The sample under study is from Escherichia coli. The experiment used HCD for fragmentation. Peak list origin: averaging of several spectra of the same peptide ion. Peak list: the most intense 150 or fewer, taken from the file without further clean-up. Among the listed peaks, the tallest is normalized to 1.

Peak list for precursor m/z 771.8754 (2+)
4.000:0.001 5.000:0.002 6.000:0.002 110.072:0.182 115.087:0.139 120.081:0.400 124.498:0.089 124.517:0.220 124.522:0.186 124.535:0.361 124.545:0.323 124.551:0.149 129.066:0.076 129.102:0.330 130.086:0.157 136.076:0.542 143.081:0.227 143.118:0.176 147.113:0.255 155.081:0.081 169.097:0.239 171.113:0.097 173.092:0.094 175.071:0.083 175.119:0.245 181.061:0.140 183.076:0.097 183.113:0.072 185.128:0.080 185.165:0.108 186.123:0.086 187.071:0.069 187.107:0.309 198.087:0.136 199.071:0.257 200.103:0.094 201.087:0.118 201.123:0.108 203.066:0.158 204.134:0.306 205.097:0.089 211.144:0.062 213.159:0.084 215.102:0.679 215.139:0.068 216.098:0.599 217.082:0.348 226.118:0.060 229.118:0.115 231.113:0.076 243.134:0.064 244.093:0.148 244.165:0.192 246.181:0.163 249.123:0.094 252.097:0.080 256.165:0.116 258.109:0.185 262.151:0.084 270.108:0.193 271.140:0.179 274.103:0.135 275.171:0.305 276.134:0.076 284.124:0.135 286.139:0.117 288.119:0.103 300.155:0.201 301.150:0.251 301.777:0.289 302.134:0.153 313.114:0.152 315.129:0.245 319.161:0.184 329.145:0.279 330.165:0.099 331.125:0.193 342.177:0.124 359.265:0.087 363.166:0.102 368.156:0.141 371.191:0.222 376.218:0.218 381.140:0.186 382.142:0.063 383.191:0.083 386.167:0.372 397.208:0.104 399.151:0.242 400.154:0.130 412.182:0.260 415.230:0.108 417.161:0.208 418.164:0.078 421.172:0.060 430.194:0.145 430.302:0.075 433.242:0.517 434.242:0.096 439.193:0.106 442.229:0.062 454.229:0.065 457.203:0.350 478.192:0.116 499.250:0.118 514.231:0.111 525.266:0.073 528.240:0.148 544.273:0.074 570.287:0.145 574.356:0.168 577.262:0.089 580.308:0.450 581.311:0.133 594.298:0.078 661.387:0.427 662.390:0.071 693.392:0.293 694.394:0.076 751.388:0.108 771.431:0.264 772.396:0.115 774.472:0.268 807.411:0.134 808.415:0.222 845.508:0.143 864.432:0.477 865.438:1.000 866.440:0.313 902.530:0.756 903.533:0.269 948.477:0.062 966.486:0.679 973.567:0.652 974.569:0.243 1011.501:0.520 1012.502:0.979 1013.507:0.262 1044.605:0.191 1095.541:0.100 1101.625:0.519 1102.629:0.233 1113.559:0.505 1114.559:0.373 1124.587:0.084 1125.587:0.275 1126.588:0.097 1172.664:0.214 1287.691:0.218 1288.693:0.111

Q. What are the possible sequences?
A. VDSQFTGDIFGTAGK [almost certain, 99%]

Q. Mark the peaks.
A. 147.113 -> y1 | 204.134 -> y2 | 275.171 -> y3 | 376.218 -> y4 | 433.242 -> y5 | 580.308 -> y6 | 693.392 -> y7 | 808.415 -> y8 | 865.438 -> y9 | 966.486 -> y10 | 1113.559 -> y11 | 215.102 -> b2 | 302.134 -> b3 | 430.194 -> b4 | 577.262 -> b5 | 129.102 -> y1-H2O | 130.086 -> y1-NH3 | 186.123 -> y2-H2O | 415.230 -> y5-H2O | 948.477 -> y10-H2O | 1095.541 -> y11-H2O | 284.124 -> b3-H2O | 412.182 -> b4-H2O | 187.107 -> a2 | 274.103 -> int(TGD) | 286.139 -> int(GDI) | 313.114 -> int(DSQ-H2O) | 331.125 -> int(DSQ) | 363.166 -> int(SQF) | 421.172 -> int(FTGD) | 478.192 -> int(DSQF) | 120.081 -> F immonium | 434.242 -> y5 iso1 | 581.311 -> y6 iso1 | 694.394 -> y7 iso1 | 866.440 -> y9 iso1 | 1114.559 -> y11 iso1